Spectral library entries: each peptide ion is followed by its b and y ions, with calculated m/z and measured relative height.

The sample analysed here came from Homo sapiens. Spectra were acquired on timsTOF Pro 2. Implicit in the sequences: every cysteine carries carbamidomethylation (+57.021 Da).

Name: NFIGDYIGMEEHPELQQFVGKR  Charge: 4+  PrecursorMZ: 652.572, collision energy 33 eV
360.235;19.3 "y3"
375.203;52.6 "b3"
459.304;38.6 "y4"
547.251;17.5 "b5"
552.812;71.9 "y9^2"
601.338;89.5 "y10^2"
606.372;61.4 "y5"
734.389;100.0 "y12^2"
734.431;24.6 "y6"
862.489;87.7 "y7"
864.430;87.7 "y14^2"
892.941;50.9 "y15^2"
949.483;68.4 "y16^2"
1104.616;47.4 "y9"
1201.669;17.5 "y10"

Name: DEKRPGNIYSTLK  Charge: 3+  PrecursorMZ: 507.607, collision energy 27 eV
361.245;71.4 "y3"
399.199;9.8 "b7^2"
448.277;26.8 "y4"
455.741;100.0 "b8^2"
529.273;33.0 "b4"
537.272;58.9 "b9^2"
574.825;49.1 "y10^2"
580.788;9.8 "b10^2"
611.340;19.6 "y5"
638.872;63.4 "y11^2"
838.467;10.7 "y7"
895.488;19.6 "y8"
992.541;23.2 "y9"

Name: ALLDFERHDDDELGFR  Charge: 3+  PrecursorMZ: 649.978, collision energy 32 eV
492.293;75.0 "y4"
621.336;100.0 "y5"
664.299;60.0 "b11^2"
768.347;97.5 "y12^2"
825.861;57.5 "y13^2"
882.403;95.0 "y14^2"
938.945;57.5 "y15^2"
1097.537;70.0 "b9"

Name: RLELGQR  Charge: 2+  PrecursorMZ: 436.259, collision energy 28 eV
399.235;85.9 "b3"
473.283;35.9 "y4"
512.319;68.8 "b4"
569.341;65.6 "b5"
602.326;100.0 "y5"
697.399;70.3 "b6"
715.410;32.8 "y6"